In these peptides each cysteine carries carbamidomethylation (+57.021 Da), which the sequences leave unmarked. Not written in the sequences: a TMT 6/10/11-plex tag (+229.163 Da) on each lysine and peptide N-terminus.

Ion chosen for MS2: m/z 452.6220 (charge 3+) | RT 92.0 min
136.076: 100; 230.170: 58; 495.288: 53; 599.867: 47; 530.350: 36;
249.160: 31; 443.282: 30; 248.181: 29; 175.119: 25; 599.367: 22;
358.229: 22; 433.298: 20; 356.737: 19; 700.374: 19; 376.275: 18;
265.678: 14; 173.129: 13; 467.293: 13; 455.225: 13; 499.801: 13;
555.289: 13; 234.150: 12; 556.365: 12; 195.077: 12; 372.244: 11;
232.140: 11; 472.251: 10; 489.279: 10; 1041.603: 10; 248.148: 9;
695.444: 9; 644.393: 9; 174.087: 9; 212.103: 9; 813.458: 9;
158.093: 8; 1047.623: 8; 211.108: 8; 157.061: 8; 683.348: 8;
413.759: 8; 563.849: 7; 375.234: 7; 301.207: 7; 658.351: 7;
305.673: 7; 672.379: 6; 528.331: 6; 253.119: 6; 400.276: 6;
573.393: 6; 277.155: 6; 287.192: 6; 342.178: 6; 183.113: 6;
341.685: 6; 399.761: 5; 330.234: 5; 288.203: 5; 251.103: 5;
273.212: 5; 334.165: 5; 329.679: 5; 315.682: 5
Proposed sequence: AAALRNPGK
Confidence in the match: 0.99
Also possible: none
Calculated mass: 1354.8451 Da
Error: -0.7 ppm
Backbone bonds with an ion: 8 of 8
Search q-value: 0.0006
Neutral mass: 1354.844 Da
Ions assigned: {"376.275": "y1", "433.298": "y2", "530.350": "y3", "265.678": "y3^2", "644.393": "y4", "528.331": "y8^2", "301.207": "b1", "372.244": "b2", "443.282": "b3", "556.365": "b4", "356.737": "b5^2", "413.759": "b6^2", "695.444": "b5-NH3", "273.212": "a1", "230.170": "cleaved tag"}

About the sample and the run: The material is from Homo sapiens. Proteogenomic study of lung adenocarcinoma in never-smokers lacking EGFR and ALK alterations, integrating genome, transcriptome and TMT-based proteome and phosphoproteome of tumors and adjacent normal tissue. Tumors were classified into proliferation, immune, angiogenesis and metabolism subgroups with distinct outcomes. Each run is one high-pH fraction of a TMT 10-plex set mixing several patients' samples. The digestion used trypsin. Which instrument and fragmentation? Q Exactive and HCD.